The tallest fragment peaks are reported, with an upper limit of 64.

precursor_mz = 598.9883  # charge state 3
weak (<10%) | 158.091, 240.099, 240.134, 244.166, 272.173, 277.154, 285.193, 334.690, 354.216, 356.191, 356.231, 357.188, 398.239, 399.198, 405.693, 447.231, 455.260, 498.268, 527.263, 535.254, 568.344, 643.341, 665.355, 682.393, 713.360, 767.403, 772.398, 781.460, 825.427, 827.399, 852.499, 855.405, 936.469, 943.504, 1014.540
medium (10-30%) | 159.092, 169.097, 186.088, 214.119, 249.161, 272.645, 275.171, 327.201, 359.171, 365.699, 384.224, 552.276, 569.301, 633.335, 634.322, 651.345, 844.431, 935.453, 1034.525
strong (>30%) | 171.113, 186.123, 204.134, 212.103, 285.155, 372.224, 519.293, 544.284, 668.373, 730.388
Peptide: (+57.02)-LYWLKVYEVPQGSR
Assignment confidence: 0.45
Other possibilities: LYWLK(+57.02)VYEVPQGSR, probability 0.30
Positional isomers that this scan does not fully resolve.
Peak annotations (best match):
  158.09 y1-NH3
  159.09 immonium W
  171.11 b1
  272.65 y5++
  447.23 y4
  527.26 y5-NH3
  544.28 y5
  633.34 b4
  643.34 y6
  730.39 b11-NH3++
  767.40 b12++
  772.40 y7
  935.45 y8
  1034.53 y9

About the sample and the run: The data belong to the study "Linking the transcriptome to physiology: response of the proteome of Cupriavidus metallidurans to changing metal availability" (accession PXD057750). Derived from Cupriavidus metallidurans CH34. The sample: medium: Tris-buffered mineral salt medium with sodium gluconate. Peptides were produced with trypsin as the protease. Instrument: Orbitrap Exploris 480, HCD.